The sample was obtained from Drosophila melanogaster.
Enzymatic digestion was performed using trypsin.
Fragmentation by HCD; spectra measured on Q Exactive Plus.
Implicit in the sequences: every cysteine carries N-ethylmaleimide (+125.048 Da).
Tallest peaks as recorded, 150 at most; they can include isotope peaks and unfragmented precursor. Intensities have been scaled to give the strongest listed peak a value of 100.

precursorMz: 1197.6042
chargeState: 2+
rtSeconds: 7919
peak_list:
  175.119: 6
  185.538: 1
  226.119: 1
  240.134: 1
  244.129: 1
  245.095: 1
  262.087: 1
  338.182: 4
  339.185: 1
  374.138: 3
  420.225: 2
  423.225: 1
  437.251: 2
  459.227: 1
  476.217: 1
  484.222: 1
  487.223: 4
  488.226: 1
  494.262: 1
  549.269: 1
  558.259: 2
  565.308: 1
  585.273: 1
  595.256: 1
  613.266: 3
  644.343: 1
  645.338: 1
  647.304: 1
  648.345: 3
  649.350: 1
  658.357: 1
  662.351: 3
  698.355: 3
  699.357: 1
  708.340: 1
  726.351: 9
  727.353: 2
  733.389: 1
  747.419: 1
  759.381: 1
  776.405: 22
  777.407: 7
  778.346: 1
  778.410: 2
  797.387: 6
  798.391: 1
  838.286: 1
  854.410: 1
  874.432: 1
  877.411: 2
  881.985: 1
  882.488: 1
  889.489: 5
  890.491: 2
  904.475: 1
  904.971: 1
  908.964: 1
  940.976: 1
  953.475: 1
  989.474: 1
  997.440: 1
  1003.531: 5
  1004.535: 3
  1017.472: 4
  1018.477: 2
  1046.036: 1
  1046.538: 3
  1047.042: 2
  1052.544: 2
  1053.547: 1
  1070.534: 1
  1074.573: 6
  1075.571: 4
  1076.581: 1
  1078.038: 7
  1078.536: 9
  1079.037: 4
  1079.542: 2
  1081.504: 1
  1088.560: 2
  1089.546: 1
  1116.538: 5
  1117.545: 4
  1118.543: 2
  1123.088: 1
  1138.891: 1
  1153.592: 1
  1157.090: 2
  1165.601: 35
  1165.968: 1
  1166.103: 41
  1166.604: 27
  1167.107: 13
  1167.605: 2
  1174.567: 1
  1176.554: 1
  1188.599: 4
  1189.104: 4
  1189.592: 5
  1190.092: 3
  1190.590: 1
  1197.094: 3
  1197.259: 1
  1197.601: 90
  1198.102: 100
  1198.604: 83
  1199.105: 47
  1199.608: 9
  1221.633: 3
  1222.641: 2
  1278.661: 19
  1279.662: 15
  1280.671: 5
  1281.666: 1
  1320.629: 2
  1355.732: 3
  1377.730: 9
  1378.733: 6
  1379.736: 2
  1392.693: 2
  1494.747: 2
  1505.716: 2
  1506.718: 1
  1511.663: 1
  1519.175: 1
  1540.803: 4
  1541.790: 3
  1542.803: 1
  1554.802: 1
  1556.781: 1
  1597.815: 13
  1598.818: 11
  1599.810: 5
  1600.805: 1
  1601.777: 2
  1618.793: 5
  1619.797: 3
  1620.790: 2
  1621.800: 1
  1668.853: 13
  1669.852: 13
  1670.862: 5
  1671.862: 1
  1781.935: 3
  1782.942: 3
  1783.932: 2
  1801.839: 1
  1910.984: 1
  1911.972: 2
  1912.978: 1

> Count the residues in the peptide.
Length: 21 residues.

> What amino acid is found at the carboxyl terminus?
Arginine (R)

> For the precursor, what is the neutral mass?
2393.194 Da, found by subtracting 1.00728 from the m/z and multiplying the difference by 2.

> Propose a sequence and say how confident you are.
[Gln->pyro-Glu]-QKPM[Oxidation]EIAGYVGFANLPNQVYR [99%]

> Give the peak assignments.
175.119,y1
338.182,y2
437.251,y3
565.308,y4
776.405,y6
889.489,y7
1003.531,y8
1074.573,y9
1221.633,y10
1278.661,y11
1377.730,y12
1540.803,y13
1597.815,y14
1668.853,y15
1781.935,y16
1910.984,y17
1078.038,y19++
240.134,b2
484.222,b4
613.266,b5
726.351,b6
797.387,b7
854.410,b8
1017.472,b9
1116.538,b10
1320.629,b12
1505.716,b14
1618.793,b15
420.225,y3-NH3
759.381,y6-NH3
1046.036,y19-CH4SO++
549.269,b5-CH4SO
595.256,b5-H2O
662.351,b6-CH4SO
708.340,b6-H2O
733.389,b7-CH4SO
953.475,b9-CH4SO
1052.544,b10-CH4SO
1554.802,b15-CH4SO
1601.777,b15-NH3
585.273,a5
698.355,a6
989.474,a9
1165.601,prec-CH4SO++
1188.599,prec-H2O++
1197.601,prec++
245.095,int(PM[Oxidation])
374.138,int(PM[Oxidation]E)
487.223,int(PM[Oxidation]EI)
558.259,int(PM[Oxidation]EIA)
339.185,y2 isotope
488.226,int(PM[Oxidation]EI) isotope
699.357,a6 isotope
727.353,b6 isotope
777.407,y6 isotope
778.410,y6 2nd isotope
798.391,b7 isotope
890.491,y7 isotope
1004.535,y8 isotope
1018.477,b9 isotope
1046.538,y19-CH4SO++ isotope
1047.042,y19-CH4SO++ 2nd isotope
1053.547,b10-CH4SO isotope
1075.571,y9 isotope
1076.581,y9 2nd isotope
1078.536,y19++ isotope
1079.037,y19++ 2nd isotope
1079.542,y19++ 3rd isotope
1117.545,b10 isotope
1118.543,b10 2nd isotope
1166.103,prec-CH4SO++ isotope
1166.604,prec-CH4SO++ 2nd isotope
1167.107,prec-CH4SO++ 3rd isotope
1189.104,prec-H2O++ isotope
1198.102,prec++ isotope
1198.604,prec++ 2nd isotope
1199.105,prec++ 3rd isotope
1222.641,y10 isotope
1279.662,y11 isotope
1280.671,y11 2nd isotope
1281.666,y11 3rd isotope
1378.733,y12 isotope
1379.736,y12 2nd isotope
1506.718,b14 isotope
1598.818,y14 isotope
1599.810,y14 2nd isotope
1600.805,y14 3rd isotope
1619.797,b15 isotope
1620.790,b15 2nd isotope
1621.800,b15 3rd isotope
1669.852,y15 isotope
1670.862,y15 2nd isotope
1671.862,y15 3rd isotope
1782.942,y16 isotope
1783.932,y16 2nd isotope
1911.972,y17 isotope
1912.978,y17 2nd isotope

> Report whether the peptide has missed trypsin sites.
Zero missed sites.

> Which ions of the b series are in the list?
b2, b4, b5, b6, b7, b8, b9, b10, b12, b14 and b15.

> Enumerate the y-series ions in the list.
y1, y2, y3, y4, y6, y7, y8, y9, y10, y11, y12, y13, y14, y15, y16, y17 and y19.

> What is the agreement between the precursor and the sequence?
m/z calculated: 1197.5992. Resulting error: +4.2 ppm.